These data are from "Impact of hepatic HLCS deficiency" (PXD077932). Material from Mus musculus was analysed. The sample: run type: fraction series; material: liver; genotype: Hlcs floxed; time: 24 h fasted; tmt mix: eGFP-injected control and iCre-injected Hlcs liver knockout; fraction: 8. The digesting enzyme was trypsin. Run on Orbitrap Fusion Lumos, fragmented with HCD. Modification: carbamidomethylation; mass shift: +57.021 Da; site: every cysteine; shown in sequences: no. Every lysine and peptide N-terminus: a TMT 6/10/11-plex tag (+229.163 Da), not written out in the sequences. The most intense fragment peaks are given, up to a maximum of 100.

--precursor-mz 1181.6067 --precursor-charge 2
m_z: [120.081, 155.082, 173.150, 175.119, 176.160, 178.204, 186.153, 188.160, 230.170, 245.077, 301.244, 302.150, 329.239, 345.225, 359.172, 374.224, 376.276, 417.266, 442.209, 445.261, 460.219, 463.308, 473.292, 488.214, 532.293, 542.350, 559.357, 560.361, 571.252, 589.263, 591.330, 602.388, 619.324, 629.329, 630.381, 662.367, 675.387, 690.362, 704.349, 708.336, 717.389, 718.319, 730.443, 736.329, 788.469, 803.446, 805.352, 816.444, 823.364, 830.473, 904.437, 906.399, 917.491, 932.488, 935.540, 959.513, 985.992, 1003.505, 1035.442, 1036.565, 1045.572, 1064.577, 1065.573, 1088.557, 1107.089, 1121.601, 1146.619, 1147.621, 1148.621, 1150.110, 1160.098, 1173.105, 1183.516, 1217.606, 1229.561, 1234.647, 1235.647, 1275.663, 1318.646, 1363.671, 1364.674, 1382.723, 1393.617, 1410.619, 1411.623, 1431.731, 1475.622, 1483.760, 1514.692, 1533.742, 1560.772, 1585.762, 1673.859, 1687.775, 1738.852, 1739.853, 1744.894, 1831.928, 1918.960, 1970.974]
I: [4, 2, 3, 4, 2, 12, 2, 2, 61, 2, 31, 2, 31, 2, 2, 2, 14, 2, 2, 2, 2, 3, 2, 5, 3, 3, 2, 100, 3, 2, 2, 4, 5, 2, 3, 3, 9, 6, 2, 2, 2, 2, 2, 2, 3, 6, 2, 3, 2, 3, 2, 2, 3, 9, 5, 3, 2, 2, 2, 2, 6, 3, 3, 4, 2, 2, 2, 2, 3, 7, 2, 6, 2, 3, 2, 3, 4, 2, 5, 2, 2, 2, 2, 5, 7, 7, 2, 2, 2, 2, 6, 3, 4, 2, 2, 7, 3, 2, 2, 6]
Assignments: 120.081 is immonium F, 155.082 is int(PG), 230.170 is intact tag, 301.244 is a1, 302.150 is int(PGF), 329.239 is b1, 359.172 is int(PGFG), 376.276 is y1, 463.308 is y2, 488.214 is int(PGFGE), 542.350 is y3-H2O, 560.361 is y3, 589.263 is int(PGFGET), 602.388 is a4, 630.381 is b4, 675.387 is y4, 788.469 is y5, 816.444 is b6, 917.491 is b7, 935.540 is y6, 1147.621 is y8-CH4SO, 1148.621 is y8-CH4SO iso1, 1234.647 is y9-CH4SO, 1235.647 is y9-CH4SO iso1, 1363.671 is b11-CH4SO, 1364.674 is b11-CH4SO iso1, 1738.852 is b14-CH4SO
Possible identities:
* VPGFGETFSM[+15.9949]EFLDPSK, probability 99%
Mods: oxidation on M10; Formula: C103[13C]8H166N20[15N]2O32S; Monoisotopic mass: 2361.1968 Da; Intensity explained: 57%; Bond coverage: 10 of 16; Protein match: Lysosomal phospholipase A and acyltransferase (Pla2g15, Q8VEB4); Protein's organism: Mus musculus; Neutral mass: 2361.199 Da; Order not fixed by the main ion series: P2-F4, G5-E6, F8-E11
Probably co-isolated: GSASSALELTEEELATAEAVR (2+, m/z 1182.11): 175.119 is y1, 345.225 is y3, 374.224 is b2, 445.261 is b3, 532.293 is b4, 619.324 is b5, 690.362 is b6, 717.389 is y7, 803.446 is b7, 830.473 is y8, 932.488 is b8, 959.513 is y9, 1045.572 is b9, 1088.557 is y10, 1146.619 is b10, 1217.606 is y11, 1275.663 is b11, 1318.646 is y12, 1431.731 is y13, 1533.742 is b13, 1560.772 is y14, 1673.859 is y15, 1744.894 is y16, 1831.928 is y17, 1918.960 is y18